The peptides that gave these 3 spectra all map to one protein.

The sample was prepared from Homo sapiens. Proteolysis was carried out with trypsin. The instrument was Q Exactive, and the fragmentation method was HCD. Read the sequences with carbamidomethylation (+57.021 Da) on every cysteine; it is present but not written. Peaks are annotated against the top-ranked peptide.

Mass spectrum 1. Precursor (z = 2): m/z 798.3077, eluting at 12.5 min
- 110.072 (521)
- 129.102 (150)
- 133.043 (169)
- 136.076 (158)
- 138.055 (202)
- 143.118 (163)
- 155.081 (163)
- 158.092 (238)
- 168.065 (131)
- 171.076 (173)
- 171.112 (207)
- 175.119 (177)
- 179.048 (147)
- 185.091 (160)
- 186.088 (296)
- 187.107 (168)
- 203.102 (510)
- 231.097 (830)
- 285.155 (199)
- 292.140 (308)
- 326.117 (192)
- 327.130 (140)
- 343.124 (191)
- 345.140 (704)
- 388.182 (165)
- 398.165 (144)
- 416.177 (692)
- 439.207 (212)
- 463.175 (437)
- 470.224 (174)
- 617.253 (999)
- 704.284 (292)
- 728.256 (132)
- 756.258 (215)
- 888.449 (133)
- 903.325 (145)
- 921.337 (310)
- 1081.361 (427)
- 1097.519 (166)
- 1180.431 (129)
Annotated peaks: [(110.072, "H immonium"), (133.043, "C(cam) immonium"), (143.118, "int. AV-CO"), (155.081, "int. PG"), (158.092, "int. NA-CO"), (171.112, "int. AV"), (179.048, "y1"), (185.091, "int. SP"), (186.088, "int. NA"), (203.102, "a2"), (231.097, "b2"), (285.155, "int. NAV"), (292.140, "int. PGH"), (326.117, "y2"), (327.130, "b3-H2O"), (345.140, "b3"), (388.182, "a4"), (398.165, "b4-H2O"), (416.177, "b4"), (439.207, "int. PGHF"), (463.175, "y3"), (617.253, "y5"), (704.284, "y6"), (903.325, "y8-H2O"), (921.337, "y8"), (1081.361, "y9"), (1180.431, "y10")]
ID: TENAVCGCSPGHFC - very strong

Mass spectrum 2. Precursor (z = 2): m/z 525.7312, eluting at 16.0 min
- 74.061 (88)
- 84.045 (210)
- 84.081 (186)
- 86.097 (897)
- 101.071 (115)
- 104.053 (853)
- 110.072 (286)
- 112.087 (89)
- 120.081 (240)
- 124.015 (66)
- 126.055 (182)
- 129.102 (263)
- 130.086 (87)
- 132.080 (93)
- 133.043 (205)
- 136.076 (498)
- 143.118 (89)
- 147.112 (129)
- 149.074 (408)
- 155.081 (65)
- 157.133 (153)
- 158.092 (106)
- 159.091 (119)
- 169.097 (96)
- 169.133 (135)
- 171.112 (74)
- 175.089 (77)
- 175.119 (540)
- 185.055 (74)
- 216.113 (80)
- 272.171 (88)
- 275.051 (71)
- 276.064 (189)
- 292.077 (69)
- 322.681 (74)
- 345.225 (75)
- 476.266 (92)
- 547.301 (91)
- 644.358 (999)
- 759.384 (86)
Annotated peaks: [(86.097, "L/I immonium"), (104.053, "M immonium"), (112.087, "R-NH3 immonium"), (133.043, "C(cam) immonium"), (143.118, "int. GL-CO"), (158.092, "y1-NH3"), (169.097, "int. PA"), (171.112, "int. GL"), (175.119, "y1"), (276.064, "int. CD"), (292.077, "b2"), (322.681, "y6 2+"), (345.225, "y3"), (476.266, "y4"), (547.301, "y5"), (644.358, "y6"), (759.384, "y7")]
ID: MCDPAMGLR - very strong

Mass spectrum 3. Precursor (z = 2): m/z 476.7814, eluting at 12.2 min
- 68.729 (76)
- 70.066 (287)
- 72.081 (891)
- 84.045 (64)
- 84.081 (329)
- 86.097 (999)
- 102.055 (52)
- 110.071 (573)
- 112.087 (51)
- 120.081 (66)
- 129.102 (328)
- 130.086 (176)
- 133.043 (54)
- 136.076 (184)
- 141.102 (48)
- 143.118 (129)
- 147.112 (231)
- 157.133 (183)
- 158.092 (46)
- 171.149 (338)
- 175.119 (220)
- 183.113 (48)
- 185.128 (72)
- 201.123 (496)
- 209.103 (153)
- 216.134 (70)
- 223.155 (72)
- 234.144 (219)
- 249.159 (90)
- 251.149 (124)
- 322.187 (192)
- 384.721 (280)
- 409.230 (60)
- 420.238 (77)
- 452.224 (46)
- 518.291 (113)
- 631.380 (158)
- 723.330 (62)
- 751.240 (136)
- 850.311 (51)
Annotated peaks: [(84.081, "K-NH3 immonium"), (86.097, "L/I immonium"), (110.071, "H immonium"), (129.102, "y1-H2O"), (130.086, "y1-NH3"), (147.112, "y1"), (157.133, "a2"), (183.113, "int. LS-H2O"), (185.128, "b2"), (201.123, "int. LS"), (209.103, "int. AH"), (216.134, "y2-H2O"), (223.155, "int. HL-CO"), (234.144, "y2"), (251.149, "int. HL"), (322.187, "b3"), (384.721, "y7 2+"), (420.238, "y8 2+"), (518.291, "y5"), (631.380, "y6")]
ID: IAHLNGLSK - very strong

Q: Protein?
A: Tumor necrosis factor receptor superfamily member 14 (TNFRSF14, Q92956).

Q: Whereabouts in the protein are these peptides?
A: IAHLNGLSK (84-92), MCDPAMGLR (98-106), TENAVCGCSPGHFC (114-127).

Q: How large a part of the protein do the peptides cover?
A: Coverage = 32/283 residues = 11%.